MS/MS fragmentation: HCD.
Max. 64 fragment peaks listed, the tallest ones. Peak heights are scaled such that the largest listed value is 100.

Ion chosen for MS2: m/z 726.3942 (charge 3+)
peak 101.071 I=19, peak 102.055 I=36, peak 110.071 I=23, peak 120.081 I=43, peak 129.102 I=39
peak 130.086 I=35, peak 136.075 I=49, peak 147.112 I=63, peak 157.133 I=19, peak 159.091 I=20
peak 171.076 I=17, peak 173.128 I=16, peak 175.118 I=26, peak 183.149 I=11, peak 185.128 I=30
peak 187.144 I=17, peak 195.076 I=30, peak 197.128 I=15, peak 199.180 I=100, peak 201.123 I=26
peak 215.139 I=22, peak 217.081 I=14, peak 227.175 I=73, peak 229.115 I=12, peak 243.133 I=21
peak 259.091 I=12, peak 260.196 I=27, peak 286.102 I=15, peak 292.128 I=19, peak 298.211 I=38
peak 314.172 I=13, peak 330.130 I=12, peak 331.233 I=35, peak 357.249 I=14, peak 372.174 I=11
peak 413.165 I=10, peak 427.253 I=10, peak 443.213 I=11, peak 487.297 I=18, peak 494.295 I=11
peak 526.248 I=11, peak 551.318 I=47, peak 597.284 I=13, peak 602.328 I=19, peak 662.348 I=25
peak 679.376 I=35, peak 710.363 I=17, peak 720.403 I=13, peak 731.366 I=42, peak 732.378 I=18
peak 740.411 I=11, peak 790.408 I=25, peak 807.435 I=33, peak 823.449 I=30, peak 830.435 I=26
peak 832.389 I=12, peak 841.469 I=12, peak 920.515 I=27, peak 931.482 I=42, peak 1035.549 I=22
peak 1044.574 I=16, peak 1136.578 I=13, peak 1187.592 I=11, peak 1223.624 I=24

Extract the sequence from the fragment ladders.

The precursor at m/z 726.3942, charge 3+, has a neutral mass of 2176.161 Da.

Beginning at water plus a proton (19.018), read the y ions from the C-terminus:
y1 147.112: +128.094 = K
y2 260.196: +113.084 = L/I
y3 331.233: +71.037 = A
y4 494.295: +163.062 = Y
y5 551.318: +57.023 = G
y6 679.376: +128.058 = Q
y7 807.435: +128.059 = Q
y8 920.515: +113.080 = L/I
y9 1035.549: +115.034 = D
y11 1223.624: +188.075 = a gap, perhaps G + M, or S + T
From the last y ion to the whole peptide (MH+): 953.54 = a gap that this step does not resolve

b series, N-terminal end first, starting from the mass of a proton (1.007):
b2 227.175: +226.168 = a gap consistent with L/I + L/I
b3 298.211: +71.036 = A
b(n) 740.411: +442.200 = a gap that this step does not resolve
b(n) 841.469: +101.058 = T

b 841.469 plus y 1223.624 differs from the neutral mass plus two protons by 113.08 = L/I

From these steps alone: [226.168 Da]A[442.200 Da]TL[188.075 Da]DLQQGYALK. L is written for L/I.

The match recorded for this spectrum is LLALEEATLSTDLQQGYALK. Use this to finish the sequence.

LL accounts for the 226.168 gap (calc. 226.168).
LEEA accounts for the 442.200 gap (calc. 442.206).
ST accounts for the 188.075 gap (calc. 188.080).
Whole peptide: calculated 2176.163 Da, measured 2176.161.

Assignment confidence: 0.99
Peak annotations: 101.071 Q immonium; 102.055 E immonium; 129.102 y1-H2O+; 130.086 y1-NH3+; 136.075 Y immonium; 147.112 y1+; 157.133 internal-LA-CO; 173.128 internal-LS-CO; 185.128 internal-LA; 187.144 internal-TL-CO; 197.128 internal-TL-H2O; 199.180 a2+; 201.123 internal-LS; 215.139 internal-TL; 217.081 internal-TD; 227.175 b2+; 243.133 internal-LE; 259.091 internal-EE; 260.196 y2+; 292.128 internal-GYA; 298.211 b3+; 314.172 internal-ALE; 330.130 internal-EEA; 331.233 y3+; 372.174 internal-LEE; 427.253 internal-LALE; 443.213 internal-ALEE; 494.295 y4+; 551.318 y5+; 662.348 y6-NH3+; 679.376 y6+; 740.411 b7+; 790.408 y7-NH3+; 807.435 y7+; 823.449 b8-H2O+; 841.469 b8+; 920.515 y8+; 931.482 y17-H2O++; 1035.549 y9+; 1223.624 y11+